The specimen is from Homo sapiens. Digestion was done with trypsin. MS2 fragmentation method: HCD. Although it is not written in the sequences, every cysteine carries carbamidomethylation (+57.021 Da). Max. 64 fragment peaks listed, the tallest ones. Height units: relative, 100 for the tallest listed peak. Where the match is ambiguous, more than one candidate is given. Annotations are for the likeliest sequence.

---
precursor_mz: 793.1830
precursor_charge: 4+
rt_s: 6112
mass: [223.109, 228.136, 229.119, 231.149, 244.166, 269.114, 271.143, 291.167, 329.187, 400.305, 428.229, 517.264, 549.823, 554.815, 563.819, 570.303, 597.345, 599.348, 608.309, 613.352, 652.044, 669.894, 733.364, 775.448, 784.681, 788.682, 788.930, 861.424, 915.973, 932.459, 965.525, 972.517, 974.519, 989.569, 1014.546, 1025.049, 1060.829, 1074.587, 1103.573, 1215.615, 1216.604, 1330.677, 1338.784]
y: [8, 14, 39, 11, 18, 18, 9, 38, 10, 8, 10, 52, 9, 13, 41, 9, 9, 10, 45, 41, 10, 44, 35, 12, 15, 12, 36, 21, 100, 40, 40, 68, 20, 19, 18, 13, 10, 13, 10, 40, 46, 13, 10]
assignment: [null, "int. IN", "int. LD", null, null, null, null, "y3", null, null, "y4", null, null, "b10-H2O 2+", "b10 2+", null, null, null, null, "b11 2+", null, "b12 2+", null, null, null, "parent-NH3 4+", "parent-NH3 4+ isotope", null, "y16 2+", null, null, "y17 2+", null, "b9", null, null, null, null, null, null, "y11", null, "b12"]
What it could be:
1) KFSLDALITHVLPFEKINEGFDLLHSGK via the M+1 peak | 90%
Calculated monoisotopic mass: 3167.7019 Da
Intensity explained: 50%
Bond coverage: 7 of 27
Measured neutral mass: 3168.703 Da (M+1 peak)
Residues the ladder does not order: K1-T9, P13-I17, N18-L24, S26-K28